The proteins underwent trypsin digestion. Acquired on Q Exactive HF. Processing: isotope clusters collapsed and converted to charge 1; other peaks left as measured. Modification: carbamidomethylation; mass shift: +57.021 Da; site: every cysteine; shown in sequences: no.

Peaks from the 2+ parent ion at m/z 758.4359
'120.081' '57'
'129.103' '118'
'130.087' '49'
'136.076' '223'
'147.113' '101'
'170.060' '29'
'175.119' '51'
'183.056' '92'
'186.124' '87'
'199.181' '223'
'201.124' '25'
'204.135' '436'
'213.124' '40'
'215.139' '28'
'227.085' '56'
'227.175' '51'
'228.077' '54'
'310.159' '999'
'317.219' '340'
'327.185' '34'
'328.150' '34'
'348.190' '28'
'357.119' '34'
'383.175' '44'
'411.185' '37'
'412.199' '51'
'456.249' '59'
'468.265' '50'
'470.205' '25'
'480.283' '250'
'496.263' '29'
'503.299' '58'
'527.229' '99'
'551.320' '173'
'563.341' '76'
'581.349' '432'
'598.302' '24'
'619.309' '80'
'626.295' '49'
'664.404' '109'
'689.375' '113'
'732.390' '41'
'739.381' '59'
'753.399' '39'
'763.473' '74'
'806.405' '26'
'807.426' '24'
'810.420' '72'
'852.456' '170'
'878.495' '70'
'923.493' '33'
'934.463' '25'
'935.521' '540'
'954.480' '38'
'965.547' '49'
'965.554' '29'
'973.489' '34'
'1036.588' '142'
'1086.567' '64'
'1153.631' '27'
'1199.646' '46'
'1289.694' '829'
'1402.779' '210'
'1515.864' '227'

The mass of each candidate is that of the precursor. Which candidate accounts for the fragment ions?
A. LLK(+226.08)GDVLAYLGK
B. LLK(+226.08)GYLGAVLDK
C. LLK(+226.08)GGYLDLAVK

A - LLK(+226.08)GDVLAYLGK. Totals of matched b and y ions: 18 for A, 8 for B and 11 for C.

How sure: 90%
Ions assigned: 147.113: y(1), 204.135: y(2), 317.219: y(3), 480.283: y(4), 551.320: y(5), 664.404: y(6), 763.473: y(7), 878.495: y(8), 935.521: y(9), 468.265: y(9)++, 1289.694: y(10), 1402.779: y(11), 227.175: b(2), 581.349: b(3), 753.399: b(5), 965.547: b(7), 1036.588: b(8), 1199.646: b(9), 129.103: y(1)-H2O, 130.087: y(1)-NH3, 186.124: y(2)-H2O, 563.341: b(3)-H2O, 199.181: a(2), 1515.864: precursor, 348.190: LAY internal, 412.199: K(+226.08)G internal, 527.229: K(+226.08)GD internal, 626.295: K(+226.08)GDV internal, 136.076: imm(Y)